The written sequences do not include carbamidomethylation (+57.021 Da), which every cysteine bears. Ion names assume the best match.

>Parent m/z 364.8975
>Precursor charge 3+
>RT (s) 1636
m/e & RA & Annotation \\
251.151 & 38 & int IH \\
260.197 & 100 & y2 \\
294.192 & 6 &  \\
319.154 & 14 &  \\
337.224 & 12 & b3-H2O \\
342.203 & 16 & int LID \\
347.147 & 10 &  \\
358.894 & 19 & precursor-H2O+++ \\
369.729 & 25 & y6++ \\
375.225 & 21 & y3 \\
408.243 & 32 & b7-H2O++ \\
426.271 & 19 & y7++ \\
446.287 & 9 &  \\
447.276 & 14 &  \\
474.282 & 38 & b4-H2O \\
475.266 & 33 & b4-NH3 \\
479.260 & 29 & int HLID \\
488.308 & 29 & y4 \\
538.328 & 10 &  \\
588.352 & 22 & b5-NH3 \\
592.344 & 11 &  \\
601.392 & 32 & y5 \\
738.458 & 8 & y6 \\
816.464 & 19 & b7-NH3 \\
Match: QLIHLIDLK (very high)
Modified residues: none; Explained intensity: 87%; Bond coverage: 6 of 8; From protein: CheW-like domain-containing protein (MXAN_6030, Q1CZK8); Residues: 159-167; Taxon: Myxococcus xanthus; Neutral mass: 1091.671 Da

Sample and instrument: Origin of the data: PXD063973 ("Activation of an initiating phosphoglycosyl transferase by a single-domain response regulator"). The specimen is from Myxococcus xanthus DK 1622. Experimental condition: strain: DK1622 background; material: cells. Digestion: trypsin. Spectra were acquired by HCD fragmentation; the instrument was Orbitrap Exploris 480.